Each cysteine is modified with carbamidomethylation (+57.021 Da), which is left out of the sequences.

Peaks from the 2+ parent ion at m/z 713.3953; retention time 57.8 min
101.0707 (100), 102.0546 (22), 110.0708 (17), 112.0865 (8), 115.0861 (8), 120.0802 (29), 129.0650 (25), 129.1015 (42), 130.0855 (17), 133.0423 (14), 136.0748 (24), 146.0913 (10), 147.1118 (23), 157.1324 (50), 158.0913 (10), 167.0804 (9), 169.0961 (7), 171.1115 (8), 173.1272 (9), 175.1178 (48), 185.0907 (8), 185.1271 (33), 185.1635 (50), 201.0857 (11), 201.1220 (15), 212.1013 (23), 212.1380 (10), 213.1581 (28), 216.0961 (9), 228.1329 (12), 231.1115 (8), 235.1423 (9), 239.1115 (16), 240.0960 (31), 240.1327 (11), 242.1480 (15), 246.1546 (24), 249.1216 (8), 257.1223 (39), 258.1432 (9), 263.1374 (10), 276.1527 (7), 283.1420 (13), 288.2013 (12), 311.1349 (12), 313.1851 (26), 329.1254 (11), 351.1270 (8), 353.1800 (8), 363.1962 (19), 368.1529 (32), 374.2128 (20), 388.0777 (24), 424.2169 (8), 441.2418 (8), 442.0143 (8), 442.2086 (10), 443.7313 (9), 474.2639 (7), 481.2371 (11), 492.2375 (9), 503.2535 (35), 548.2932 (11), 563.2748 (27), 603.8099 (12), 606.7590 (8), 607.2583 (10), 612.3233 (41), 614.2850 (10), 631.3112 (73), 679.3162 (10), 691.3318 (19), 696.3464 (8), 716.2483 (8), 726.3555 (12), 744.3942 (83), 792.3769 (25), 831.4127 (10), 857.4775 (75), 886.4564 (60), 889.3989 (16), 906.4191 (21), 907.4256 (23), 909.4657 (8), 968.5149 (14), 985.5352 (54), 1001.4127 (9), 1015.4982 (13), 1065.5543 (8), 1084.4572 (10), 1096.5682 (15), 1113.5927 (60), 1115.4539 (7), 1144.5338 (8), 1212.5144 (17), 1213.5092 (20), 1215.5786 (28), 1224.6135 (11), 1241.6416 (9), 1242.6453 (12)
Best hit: ALQQQLLQEQAR - 0.99
Modifications: none
Molecular formula: C60H104N20O20
Calculated mass: 1424.7736 Da
Precursor error: +1.7 ppm
Share of listed intensity explained: 43%
Cleavages seen: 10 of 11
Source protein: Desmoplakin b (LOC115591463, A0A671W820)
Residues: 1349-1360
Organism: Sparus aurata
Precursor neutral mass: 1424.776 Da
Order taken from the database: A1-L2
Fragment matches: 101.0707 [immonium Q], 744.3942 [y6], 857.4775 [y7], 631.3112 [y5], 1113.5927 [y9], 985.5352 [y8], 157.1324 [a2], 175.1178 [y1], 612.3233 [y10-H2O²⁺], 503.2535 [y4], 185.1271 [b2], 313.1851 [b3], 246.1546 [y2], 102.0546 [immonium E], 374.2128 [y3], 1096.5682 [y9-NH3], 968.5149 [y8-NH3], 1242.6453 [y10 isotope], 548.2932 [y9-H2O²⁺], 1224.6135 [y10-NH3], 158.0913 [y1-NH3], 614.2850 [y5-NH3], 1241.6416 [y10], 441.2418 [b4], 424.2169 [b4-NH3], 112.0865 [immonium R-NH3]

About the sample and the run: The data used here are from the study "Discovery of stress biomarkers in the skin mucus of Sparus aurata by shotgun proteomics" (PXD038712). Species sampled: Sparus aurata. The proteins had been digested by trypsin. Tandem mass spectra were obtained on Q Exactive.